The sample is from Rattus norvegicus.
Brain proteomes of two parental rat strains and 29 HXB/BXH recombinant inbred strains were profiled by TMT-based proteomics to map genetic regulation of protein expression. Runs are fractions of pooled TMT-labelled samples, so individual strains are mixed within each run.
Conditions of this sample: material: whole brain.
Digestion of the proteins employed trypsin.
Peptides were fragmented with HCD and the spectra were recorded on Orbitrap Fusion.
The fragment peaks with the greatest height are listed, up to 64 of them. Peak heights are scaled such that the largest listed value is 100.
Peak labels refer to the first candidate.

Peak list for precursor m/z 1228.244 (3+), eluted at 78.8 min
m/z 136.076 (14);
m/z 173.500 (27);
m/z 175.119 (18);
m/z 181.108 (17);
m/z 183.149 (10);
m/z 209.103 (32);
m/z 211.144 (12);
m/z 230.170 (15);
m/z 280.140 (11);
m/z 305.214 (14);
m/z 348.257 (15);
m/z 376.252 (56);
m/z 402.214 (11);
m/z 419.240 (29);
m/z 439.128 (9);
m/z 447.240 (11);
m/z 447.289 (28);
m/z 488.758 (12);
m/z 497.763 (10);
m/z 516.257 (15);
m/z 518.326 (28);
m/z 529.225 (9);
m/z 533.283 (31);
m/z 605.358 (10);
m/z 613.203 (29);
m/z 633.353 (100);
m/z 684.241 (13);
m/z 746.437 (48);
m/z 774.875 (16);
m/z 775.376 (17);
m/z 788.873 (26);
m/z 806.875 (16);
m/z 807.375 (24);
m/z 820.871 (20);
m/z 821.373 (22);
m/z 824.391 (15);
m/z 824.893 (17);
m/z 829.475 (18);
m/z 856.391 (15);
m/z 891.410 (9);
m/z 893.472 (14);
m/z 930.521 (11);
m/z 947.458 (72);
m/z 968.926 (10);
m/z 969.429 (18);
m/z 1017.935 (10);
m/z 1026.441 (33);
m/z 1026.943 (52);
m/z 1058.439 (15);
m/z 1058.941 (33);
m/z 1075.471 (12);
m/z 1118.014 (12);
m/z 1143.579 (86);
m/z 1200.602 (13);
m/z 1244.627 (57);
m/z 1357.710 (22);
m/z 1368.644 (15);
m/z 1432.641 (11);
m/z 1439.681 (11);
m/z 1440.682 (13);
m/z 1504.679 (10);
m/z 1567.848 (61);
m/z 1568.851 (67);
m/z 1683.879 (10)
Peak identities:
m/z 633.353: b4
m/z 1143.579: y10
m/z 947.458: y8
m/z 1568.851: y14 M+1
m/z 1567.848: y14
m/z 1244.627: y11
m/z 376.252: b1
m/z 746.437: b5
m/z 1058.941: b16 2+ M+1
m/z 209.103: internal AH
m/z 533.283: y4
m/z 419.240: y3
m/z 518.326: b3
m/z 447.289: b2
m/z 821.373: b12 2+ M+1
m/z 1357.710: y12
m/z 820.871: b12 2+
m/z 829.475: b6-CH4SO
m/z 175.119: y1
m/z 181.108: internal AH-CO
m/z 856.391: b13 2+
m/z 516.257: y4-NH3
m/z 348.257: a1
m/z 1058.439: b16 2+
m/z 1368.644: b22 2+
m/z 893.472: b6
m/z 305.214: intact tag
m/z 136.076: imm. Y
m/z 1440.682: b11-CH4SO M+1
m/z 211.144: internal PL
m/z 402.214: y3-NH3
m/z 930.521: b7-CH4SO
m/z 1439.681: b11-CH4SO
m/z 1432.641: b10
m/z 280.140: internal AHA
m/z 605.358: a4
m/z 183.149: internal PL-CO
m/z 529.225: internal PTSEN
m/z 439.128: internal YC(+57.02)D
Possible peptides:
1) (+304.21)-AAADLM(+15.99)TYC(+57.02)DAHAC(+57.02)EDPLITPVPTSENPFR, probability 99%
Modified residues: a TMTpro tag on the N-terminus, oxidation on M6, carbamidomethylation on C9 and carbamidomethylation on C14
Formula: C152[13C]7H245N39[15N]2O53S3
Calculated mass: 3681.7074 Da
Share of listed intensity explained: 71%
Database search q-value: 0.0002
Neutral mass: 3681.710 Da
Order taken from the database: T7-D10, A11-H12, C14-D16, P17-L18, P21-V22, P23-E26, P28-F29